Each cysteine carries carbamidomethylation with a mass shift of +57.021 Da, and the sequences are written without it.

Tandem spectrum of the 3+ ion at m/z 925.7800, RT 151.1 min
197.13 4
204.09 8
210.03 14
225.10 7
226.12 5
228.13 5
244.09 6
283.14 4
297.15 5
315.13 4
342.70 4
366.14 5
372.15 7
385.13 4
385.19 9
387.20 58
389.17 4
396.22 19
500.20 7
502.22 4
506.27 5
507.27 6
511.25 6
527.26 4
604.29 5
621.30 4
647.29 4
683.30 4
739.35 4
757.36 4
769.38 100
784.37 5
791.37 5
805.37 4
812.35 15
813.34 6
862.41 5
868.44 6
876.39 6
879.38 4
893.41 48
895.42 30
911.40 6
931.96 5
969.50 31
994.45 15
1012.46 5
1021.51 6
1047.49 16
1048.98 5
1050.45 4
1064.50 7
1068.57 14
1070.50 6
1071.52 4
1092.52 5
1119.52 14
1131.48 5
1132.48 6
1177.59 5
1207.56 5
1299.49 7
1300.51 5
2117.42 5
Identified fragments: 769.38 is y7, 387.20 is y3, 969.50 is y9, 895.42 is b9, 396.22 is int. PQAV, 1068.57 is y10, 385.19 is y7^2, 372.15 is b4, 500.20 is b5, 868.44 is y8, 244.09 is int. EN, 226.12 is int. QP, 297.15 is int. PQA, 228.13 is int. VAG, 197.13 is int. VP, 283.14 is int. GQP, 502.22 is y4, 315.13 is b3
First choice: DAQGQPQAVPVAGDENEVTVPGLDPDR at M+1 (probable)
PTMs: none
Elemental formula: C116H184N34O45
Calculated monoisotopic mass: 2773.3155 Da
Intensity explained: 49%
Cleavages seen: 10 of 26
Order not shown by the fragments: D1-Q3, P6-V9, P10-E17, P21-L23, P25-R27

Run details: Sampled organism(s): Homo sapiens. Sample details: material: saphenous vein tissue; clinical group: normal saphenous vein; extract: 4 M guanidine hydrochloride extract. Enzyme used for proteolysis: trypsin. Fragmentation used: HCD.